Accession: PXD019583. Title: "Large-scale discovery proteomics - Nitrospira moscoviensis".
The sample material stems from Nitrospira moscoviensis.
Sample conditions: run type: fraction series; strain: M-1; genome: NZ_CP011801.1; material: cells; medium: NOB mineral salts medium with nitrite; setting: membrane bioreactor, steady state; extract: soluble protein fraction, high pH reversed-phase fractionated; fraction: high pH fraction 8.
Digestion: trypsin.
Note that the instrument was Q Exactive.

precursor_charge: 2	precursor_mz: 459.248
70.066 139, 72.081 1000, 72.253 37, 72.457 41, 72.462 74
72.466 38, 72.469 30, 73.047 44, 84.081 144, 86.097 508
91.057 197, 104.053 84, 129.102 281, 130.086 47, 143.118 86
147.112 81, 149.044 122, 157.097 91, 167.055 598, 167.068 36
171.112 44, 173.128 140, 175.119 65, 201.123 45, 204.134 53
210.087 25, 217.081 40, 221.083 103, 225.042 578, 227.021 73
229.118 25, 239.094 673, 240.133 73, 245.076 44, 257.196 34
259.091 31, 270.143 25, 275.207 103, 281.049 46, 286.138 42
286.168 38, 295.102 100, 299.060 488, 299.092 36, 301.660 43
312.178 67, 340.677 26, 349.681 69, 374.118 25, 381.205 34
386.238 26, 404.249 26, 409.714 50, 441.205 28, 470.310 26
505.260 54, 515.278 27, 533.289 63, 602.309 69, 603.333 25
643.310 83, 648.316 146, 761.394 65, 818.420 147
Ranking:
1. VGIDEEKK (0.99)
PTMs: none; Chemical formula: C39H68N10O15; Explained intensity: 38%; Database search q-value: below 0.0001; Protein's organism: Nitrospira moscoviensis; Precursor neutral mass: 916.481 Da; Residues whose order the peaks leave open: none
Marked peaks:
- immonium V, 72.081
- immonium K-NH3, 84.081
- immonium L/I, 86.097
- a(2), 129.102
- y(1)-NH3, 130.086
- y(1), 147.112
- b(2), 157.097
- y(2)-H2O, 257.196
- y(2), 275.207
- int GID, 286.138
- int DEE, 374.118
- y(6)++, 381.205
- y(3)-H2O, 386.238
- y(3), 404.249
- y(7)++, 409.714
- y(4)-H2O, 515.278
- y(4), 533.289
- y(5), 648.316
- y(6), 761.394
- y(7), 818.420